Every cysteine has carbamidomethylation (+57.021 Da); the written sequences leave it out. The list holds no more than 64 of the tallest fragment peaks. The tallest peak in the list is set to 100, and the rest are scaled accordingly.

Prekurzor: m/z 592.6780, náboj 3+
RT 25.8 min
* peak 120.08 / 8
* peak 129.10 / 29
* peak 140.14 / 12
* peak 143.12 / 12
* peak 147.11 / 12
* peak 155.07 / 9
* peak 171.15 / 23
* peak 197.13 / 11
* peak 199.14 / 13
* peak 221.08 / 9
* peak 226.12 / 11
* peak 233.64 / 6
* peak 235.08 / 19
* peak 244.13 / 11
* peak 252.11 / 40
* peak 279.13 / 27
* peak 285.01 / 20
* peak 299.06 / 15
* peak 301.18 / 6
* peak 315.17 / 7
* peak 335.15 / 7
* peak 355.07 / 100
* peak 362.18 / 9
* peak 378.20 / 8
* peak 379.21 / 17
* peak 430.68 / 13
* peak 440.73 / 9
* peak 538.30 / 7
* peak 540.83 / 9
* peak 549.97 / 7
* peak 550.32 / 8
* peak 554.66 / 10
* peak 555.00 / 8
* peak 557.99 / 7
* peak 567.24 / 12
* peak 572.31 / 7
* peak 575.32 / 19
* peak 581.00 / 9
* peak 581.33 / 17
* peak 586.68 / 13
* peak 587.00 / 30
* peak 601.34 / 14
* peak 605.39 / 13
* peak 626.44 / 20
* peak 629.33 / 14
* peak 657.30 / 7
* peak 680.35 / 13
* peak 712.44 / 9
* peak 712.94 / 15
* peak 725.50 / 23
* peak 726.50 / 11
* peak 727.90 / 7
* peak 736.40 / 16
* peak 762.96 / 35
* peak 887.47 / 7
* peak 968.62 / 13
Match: NHTVDIQDKVLRPLK
Estimated probability: 99%
Modified residues: none
Calculated mass: 1775.0054 Da
Precursor mass error: +3.8 ppm
Intensity explained: 36%
Bond coverage: 8 of 14
Measured neutral mass: 1775.012 Da
Fragment annotation: 147.11 [y(1) +K] | 626.44 [y(5)] | 725.50 [y(6) +V] | 968.62 [y(8) +DK] | 605.39 [y(10)²⁺ +IQ] | 712.44 [y(12)²⁺ +VD] | 762.96 [y(13)²⁺ +T] | 554.66 [y(14)³⁺ +H] | 252.11 [b(2) +NH] | 567.24 [b(5) +TVD] | 129.10 [y(1)-H2O] | 235.08 [b(2)-NH3] | 335.15 [b(3)-H2O] | 586.68 [prec-H2O³⁺] | 587.00 [prec-NH3³⁺] | 712.94 [y(12)²⁺ M+1]

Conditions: Protein cleavage by trypsin. The peptide ions were fragmented by HCD; the mass spectrometer was LTQ Orbitrap Elite.